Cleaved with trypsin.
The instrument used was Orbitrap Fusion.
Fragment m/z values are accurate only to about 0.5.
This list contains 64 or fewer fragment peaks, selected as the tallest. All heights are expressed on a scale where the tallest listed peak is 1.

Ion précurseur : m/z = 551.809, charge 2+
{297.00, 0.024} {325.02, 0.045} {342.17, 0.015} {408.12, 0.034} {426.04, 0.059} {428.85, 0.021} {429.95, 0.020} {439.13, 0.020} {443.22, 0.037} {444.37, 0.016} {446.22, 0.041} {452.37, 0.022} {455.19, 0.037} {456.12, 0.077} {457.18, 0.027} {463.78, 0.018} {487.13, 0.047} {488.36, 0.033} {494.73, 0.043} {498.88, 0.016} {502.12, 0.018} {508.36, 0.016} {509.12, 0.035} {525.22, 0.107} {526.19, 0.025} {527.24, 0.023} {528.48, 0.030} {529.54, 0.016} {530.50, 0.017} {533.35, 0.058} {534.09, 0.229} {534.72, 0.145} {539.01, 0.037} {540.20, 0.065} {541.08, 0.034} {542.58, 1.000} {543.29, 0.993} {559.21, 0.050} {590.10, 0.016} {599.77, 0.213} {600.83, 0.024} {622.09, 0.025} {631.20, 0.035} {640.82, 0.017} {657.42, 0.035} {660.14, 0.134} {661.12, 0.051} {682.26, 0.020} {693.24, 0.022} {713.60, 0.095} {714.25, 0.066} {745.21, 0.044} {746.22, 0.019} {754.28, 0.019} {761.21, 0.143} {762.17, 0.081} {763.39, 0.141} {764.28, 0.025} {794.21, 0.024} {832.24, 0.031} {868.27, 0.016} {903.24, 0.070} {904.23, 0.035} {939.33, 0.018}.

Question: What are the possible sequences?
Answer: QAAATTIDLAK
Chance of being right: 99%

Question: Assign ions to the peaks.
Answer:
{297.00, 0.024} [unassigned] {325.02, 0.045} [b4-NH3] {342.17, 0.015} [unassigned] {408.12, 0.034} [unassigned] {426.04, 0.059} [b5-NH3] {428.85, 0.021} [unassigned] {429.95, 0.020} [unassigned] {439.13, 0.020} [unassigned] {443.22, 0.037} [unassigned] {444.37, 0.016} [unassigned] {446.22, 0.041} [y4] {452.37, 0.022} [unassigned] {455.19, 0.037} [unassigned] {456.12, 0.077} [unassigned] {457.18, 0.027} [unassigned] {463.78, 0.018} [unassigned] {487.13, 0.047} [unassigned] {488.36, 0.033} [unassigned] {494.73, 0.043} [unassigned] {498.88, 0.016} [unassigned] {502.12, 0.018} [unassigned] {508.36, 0.016} [unassigned] {509.12, 0.035} [unassigned] {525.22, 0.107} [unassigned] {526.19, 0.025} [unassigned] {527.24, 0.023} [unassigned] {528.48, 0.030} [unassigned] {529.54, 0.016} [unassigned] {530.50, 0.017} [unassigned] {533.35, 0.058} [unassigned] {534.09, 0.229} [unassigned] {534.72, 0.145} [unassigned] {539.01, 0.037} [unassigned] {540.20, 0.065} [unassigned] {541.08, 0.034} [unassigned] {542.58, 1.000} [p-H2O(2+)] {543.29, 0.993} [unassigned] {559.21, 0.050} [y5] {590.10, 0.016} [unassigned] {599.77, 0.213} [unassigned] {600.83, 0.024} [unassigned] {622.09, 0.025} [unassigned] {631.20, 0.035} [unassigned] {640.82, 0.017} [unassigned] {657.42, 0.035} [unassigned] {660.14, 0.134} [y6] {661.12, 0.051} [y6+i] {682.26, 0.020} [unassigned] {693.24, 0.022} [unassigned] {713.60, 0.095} [unassigned] {714.25, 0.066} [unassigned] {745.21, 0.044} [unassigned] {746.22, 0.019} [unassigned] {754.28, 0.019} [unassigned] {761.21, 0.143} [y7] {762.17, 0.081} [y7+i] {763.39, 0.141} [unassigned] {764.28, 0.025} [unassigned] {794.21, 0.024} [unassigned] {832.24, 0.031} [y8] {868.27, 0.016} [unassigned] {903.24, 0.070} [y9] {904.23, 0.035} [y9+i] {939.33, 0.018} [unassigned].